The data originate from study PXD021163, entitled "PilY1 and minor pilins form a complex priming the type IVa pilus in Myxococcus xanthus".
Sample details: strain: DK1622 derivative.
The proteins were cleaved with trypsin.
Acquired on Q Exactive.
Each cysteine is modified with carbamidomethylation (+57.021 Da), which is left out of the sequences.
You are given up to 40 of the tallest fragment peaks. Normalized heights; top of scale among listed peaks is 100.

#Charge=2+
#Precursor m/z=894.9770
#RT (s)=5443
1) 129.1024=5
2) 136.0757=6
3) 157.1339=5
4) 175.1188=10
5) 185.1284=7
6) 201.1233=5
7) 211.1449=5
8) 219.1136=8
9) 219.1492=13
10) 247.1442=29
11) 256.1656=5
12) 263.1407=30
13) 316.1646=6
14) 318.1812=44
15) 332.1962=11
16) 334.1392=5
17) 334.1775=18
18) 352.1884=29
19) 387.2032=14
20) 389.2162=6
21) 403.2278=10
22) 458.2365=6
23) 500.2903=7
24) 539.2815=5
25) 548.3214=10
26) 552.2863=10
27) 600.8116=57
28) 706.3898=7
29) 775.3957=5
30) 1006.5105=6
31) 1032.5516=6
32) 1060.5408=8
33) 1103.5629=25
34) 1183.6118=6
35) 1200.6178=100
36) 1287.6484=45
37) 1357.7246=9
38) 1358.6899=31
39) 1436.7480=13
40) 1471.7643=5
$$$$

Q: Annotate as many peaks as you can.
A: 175.1188 is y1 +R | 548.3214 is y4 +PYL | 706.3898 is y6 +GT | 1006.5105 is y9 +GGW | 1103.5629 is y10 +P | 552.2863 is y10²⁺ | 1200.6178 is y11 +P | 600.8116 is y11²⁺ | 1287.6484 is y12 +S | 1358.6899 is y13 +A | 1471.7643 is y14 +L | 247.1442 is b2 +VF | 318.1812 is b3 +A | 219.1492 is a2 | 157.1339 is AL-CO internal | 185.1284 is AL internal | 219.1136 is FA internal | 256.1656 is ALA internal | 332.1962 is FAL internal | 136.0757 is Imm-Y

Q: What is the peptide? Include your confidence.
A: {"VFALASPPGGWGTPYLR": 0.99}

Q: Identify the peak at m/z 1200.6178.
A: At m/z 1200.6178: y11, corresponding to the last 11 residues (PPGGWGTPYLR), charge 1+.

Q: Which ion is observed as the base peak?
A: The peak at m/z 1200.6178 belongs to y11, i.e. the last 11 residues (PPGGWGTPYLR), charge 1+.

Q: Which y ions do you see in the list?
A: y1, y4, y6, y9, y10, y11, y12, y13 and y14.